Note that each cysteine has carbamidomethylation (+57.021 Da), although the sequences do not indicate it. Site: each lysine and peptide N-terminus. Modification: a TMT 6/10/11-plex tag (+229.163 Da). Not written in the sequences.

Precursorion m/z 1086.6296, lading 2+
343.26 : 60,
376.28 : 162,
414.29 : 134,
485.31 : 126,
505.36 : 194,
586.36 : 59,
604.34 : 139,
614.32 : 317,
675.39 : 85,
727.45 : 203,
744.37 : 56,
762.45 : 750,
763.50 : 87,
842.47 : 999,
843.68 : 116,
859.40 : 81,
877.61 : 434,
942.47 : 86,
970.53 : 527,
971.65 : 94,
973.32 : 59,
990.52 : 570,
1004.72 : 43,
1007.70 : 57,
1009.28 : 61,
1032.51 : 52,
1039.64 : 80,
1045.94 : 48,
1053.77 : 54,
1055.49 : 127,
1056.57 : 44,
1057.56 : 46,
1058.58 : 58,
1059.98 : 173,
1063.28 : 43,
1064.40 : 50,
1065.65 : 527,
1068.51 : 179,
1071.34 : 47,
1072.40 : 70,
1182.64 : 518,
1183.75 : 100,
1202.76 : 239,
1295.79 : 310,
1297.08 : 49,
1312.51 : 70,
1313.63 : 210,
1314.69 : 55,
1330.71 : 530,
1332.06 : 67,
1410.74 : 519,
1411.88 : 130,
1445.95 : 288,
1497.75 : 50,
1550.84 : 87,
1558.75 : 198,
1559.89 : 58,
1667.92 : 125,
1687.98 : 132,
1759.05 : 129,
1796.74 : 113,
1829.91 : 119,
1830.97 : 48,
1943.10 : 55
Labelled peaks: {"b1": 343.26, "y1": 376.28, "b2": 414.29, "b3": 485.31, "y2": 505.36, "y3": 604.34, "b4": 614.32, "y4": 675.39, "b5": 727.45, "y5-H2O": 744.37, "y5": 762.45, "y5 M+1": 763.50, "b6": 842.47, "y6-H2O": 859.40, "y6": 877.61, "a7": 942.47, "b7": 970.53, "b7 M+1": 971.65, "y7": 990.52, "b8-H2O": 1065.65, "b9": 1182.64, "b9 M+1": 1183.75, "y9": 1202.76, "b10": 1295.79, "y10": 1330.71, "b11": 1410.74, "b11 M+1": 1411.88, "y11": 1445.95, "b12": 1497.75, "b13-H2O": 1550.84, "y12": 1558.75, "y12 M+1": 1559.89, "b14": 1667.92, "y13": 1687.98, "y14": 1759.05, "y15": 1829.91, "y15 M+1": 1830.97}
ID: LAAELDQLVIDSAVEK (0.99)
Molecular formula: C91[13C]8H168N20[15N]2O31; Cleavages seen: 14 of 15; From protein: Arf-GAP with coiled-coil, ANK repeat and PH domain-containing protein (Acap3, Q6NXL5); Neutral mass: 2171.245 Da

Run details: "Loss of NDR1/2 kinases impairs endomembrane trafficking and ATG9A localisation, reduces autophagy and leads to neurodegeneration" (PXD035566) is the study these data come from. Derived from Mus musculus. Digestion protease: trypsin. Instrument used: Orbitrap Eclipse. Fragmentation used: CID. Expect fragment mass errors of up to 0.5 m/z.